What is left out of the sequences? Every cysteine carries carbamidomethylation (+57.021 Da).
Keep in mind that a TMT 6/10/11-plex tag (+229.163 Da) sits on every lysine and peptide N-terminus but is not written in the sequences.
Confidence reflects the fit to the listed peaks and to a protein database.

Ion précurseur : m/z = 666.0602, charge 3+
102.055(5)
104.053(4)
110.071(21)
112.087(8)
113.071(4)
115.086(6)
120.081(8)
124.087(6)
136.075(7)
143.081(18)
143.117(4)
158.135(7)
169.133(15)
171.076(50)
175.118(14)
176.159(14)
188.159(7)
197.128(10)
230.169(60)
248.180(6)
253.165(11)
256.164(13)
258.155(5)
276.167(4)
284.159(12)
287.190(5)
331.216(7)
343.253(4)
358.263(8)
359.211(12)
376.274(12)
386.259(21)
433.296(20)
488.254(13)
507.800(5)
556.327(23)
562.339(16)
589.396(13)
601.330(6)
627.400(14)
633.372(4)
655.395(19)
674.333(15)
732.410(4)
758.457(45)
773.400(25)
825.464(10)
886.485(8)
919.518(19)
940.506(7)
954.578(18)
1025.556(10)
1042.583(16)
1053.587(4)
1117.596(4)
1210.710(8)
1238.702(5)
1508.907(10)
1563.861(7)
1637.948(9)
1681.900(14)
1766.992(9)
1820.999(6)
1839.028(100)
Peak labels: y1 (376.274); y2 (433.296); y3 (562.339); y5 (758.457); y7 (954.578); y11 (1508.907); y12 (1637.948); b1 (359.211); b2 (488.254); b3 (674.333); b4 (773.400); b5 (886.485); b6 (1042.583); b8 (1238.702); b11 (1563.861); y1-H2O (358.263); b6-NH3 (1025.556); a1 (331.216); a8 (1210.710); imm(E) (102.055); imm(R-NH3) (112.087); cleaved tag (230.169)
Putative peptide: EEWVLRPVPVEGK [firm]
Chemical formula: C87[13C]8H152N20[15N]2O24; Calculated monoisotopic mass: 1995.1559 Da; Precursor error: +1.4 ppm; Explained intensity: 39%; Backbone bonds with an ion: 10 of 12; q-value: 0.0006; Protein match: Nardilysin (NEMVEDRAFT_v1g194611, A7SXQ6); Location: 919-931; Organism: Nematostella vectensis; Order not shown by the fragments: P7-V8, P9-V10

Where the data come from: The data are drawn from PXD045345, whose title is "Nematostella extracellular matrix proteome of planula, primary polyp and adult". Derived from Nematostella vectensis. Sample conditions: material: decellularized mesoglea (extracellular matrix). Digestion enzyme: trypsin. Acquisition instrument: Q Exactive.